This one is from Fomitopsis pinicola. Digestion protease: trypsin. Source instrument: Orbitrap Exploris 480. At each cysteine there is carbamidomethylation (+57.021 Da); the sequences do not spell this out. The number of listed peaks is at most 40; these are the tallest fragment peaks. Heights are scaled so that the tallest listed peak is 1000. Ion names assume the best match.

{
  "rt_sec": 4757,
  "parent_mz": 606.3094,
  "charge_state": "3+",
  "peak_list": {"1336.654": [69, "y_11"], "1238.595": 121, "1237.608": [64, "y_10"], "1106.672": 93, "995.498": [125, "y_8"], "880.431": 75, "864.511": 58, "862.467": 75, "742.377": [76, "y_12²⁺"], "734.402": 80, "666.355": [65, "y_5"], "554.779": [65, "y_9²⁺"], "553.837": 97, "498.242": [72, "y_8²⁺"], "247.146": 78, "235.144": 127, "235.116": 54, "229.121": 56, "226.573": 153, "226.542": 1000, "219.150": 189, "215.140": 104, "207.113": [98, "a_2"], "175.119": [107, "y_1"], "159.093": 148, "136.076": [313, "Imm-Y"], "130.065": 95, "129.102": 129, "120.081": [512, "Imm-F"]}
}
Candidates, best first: {"FSVFVELDDVKEAYR": "99%"}
Modified residues: none; Molecular formula: C84H125N19O26; Monoisotopic mass: 1815.9043 Da; Precursor error: +1.1 ppm; Bonds covered: 7 of 14; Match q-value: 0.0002; Observed mass: 1815.906 Da; Order not shown by the fragments: F1-V3, D8-V10, K11-Y14